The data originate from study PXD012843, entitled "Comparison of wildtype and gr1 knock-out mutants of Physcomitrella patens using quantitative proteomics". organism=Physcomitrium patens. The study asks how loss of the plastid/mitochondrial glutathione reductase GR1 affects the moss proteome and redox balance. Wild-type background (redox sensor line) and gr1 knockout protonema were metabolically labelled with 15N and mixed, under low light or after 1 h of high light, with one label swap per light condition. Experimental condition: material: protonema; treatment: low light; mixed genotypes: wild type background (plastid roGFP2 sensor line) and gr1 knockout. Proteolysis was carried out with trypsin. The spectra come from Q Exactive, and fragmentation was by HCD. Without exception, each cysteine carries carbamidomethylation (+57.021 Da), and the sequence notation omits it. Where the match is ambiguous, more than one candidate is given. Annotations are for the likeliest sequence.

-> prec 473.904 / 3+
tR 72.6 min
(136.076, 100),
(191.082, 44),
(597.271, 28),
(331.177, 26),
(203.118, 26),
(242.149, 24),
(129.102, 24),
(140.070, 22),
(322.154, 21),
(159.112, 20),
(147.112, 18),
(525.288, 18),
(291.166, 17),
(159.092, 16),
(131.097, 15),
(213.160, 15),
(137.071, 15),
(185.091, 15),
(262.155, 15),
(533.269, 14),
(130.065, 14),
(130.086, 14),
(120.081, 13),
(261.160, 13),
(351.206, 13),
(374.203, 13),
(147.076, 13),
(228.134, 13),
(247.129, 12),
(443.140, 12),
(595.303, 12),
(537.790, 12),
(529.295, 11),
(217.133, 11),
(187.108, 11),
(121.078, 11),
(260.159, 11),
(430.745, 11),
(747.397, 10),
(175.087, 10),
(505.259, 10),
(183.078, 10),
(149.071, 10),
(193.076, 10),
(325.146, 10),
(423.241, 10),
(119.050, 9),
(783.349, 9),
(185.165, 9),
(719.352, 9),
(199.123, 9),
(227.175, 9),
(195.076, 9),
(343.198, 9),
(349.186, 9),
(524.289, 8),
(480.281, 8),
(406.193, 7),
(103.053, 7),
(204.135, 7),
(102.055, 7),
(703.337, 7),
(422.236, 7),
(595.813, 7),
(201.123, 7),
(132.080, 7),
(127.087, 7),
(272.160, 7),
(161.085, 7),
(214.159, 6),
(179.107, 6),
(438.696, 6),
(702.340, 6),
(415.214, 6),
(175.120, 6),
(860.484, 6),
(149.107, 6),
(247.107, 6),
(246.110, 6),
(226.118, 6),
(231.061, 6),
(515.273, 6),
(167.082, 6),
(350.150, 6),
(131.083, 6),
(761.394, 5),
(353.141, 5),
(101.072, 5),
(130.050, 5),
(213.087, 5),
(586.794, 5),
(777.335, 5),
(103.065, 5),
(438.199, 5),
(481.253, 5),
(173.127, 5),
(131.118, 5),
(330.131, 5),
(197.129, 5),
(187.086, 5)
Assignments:
147.112	y1 +K
204.135	y2 +G
291.166	y3 +S
406.193	y4 +D
505.259	y5 +V
747.397	y7 +NK
374.203	y7++
860.484	y8 +L
430.745	y8++
480.281	y9++ +V
537.790	y10++ +D
595.303	y11++ +D
129.102	y1-H2O
130.086	y1-NH3
187.108	y2-NH3
422.236	y8-NH3++
586.794	y11-NH3++
213.087	b2-H2O
443.140	b4-H2O
102.055	a1
Peptide matches: {"ETDDVLNKVDSGK": "99%"}
Calculated mass: 1418.6889 Da; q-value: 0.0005; Organism: Physcomitrium patens; Precursor neutral mass: 1418.690 Da; Order not shown by the fragments: E1-T2, N7-K8